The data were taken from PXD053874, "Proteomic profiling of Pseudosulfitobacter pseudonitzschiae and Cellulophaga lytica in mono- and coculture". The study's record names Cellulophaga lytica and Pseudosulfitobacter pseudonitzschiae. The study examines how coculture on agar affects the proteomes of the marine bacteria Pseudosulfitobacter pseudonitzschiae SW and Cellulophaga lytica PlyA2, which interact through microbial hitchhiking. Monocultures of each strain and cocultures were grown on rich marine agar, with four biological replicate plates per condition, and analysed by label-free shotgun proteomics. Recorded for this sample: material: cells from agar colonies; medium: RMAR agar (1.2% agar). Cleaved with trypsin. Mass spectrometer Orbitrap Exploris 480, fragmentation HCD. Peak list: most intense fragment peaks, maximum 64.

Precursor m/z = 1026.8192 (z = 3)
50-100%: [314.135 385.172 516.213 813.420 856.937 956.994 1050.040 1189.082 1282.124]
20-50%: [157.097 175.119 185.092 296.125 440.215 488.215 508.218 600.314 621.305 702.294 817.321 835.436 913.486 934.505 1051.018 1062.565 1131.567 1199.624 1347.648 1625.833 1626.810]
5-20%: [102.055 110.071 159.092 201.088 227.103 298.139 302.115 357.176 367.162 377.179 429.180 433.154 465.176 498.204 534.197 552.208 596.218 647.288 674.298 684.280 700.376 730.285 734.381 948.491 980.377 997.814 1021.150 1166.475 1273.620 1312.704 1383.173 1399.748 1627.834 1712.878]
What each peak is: 385.172: b4, 956.994: y17++, 813.420: y14++, 1282.124: y21++, 856.937: y15++, 1050.040: y18++, 314.135: b3, 516.213: b5, 1189.082: y20++, 1625.833: y14, 1062.565: y9, 1131.567: y19++, 1199.624: y10, 835.436: y7, 185.092: b2, 934.505: y8, 1347.648: y22++, 621.305: y5, 817.321: b7, 913.486: y16++, 157.097: a2, 702.294: b6, 175.119: y1, 600.314: y10++, 296.125: b3-H2O, 508.218: y4, 488.215: a5, 298.139: internal-PEA, 227.103: internal-PE, 465.176: internal-WDY, 1712.878: y15, 1383.173: y23++, 367.162: b4-H2O, 980.377: b8, 377.179: y3, 674.298: a6, 700.376: y12++, 159.092: W immonium, 357.176: a4, 1399.748: y12, 102.055: E immonium, 734.381: y6, 498.204: b5-H2O, 1021.150: precursor-NH3+++, 948.491: y17-NH3++, 201.088: internal-EA, 429.180: internal-PEAM, 997.814: y25+++, 1312.704: y11, 684.280: b6-H2O, 730.285: internal-PEAMWD, 1273.620: y21-NH3++, 302.115: internal-WD, 552.208: internal-DYWS, 1166.475: b9, 433.154: internal-MWD, 110.071: H immonium, 596.218: internal-MWDY
Best match: SPEAMWDYWSLSPESLHQVTILMSDR
Confidence: very strong, 99%
Mass error: +3.1 ppm
Bonds covered: 23 of 25
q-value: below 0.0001
From protein: catalase (Celly_3031, F0RDA6)
Location: 157-182
Organism: Cellulophaga lytica
Measured neutral mass: 3077.436 Da
Order not fixed by the main ion series: P13-E14, S24-D25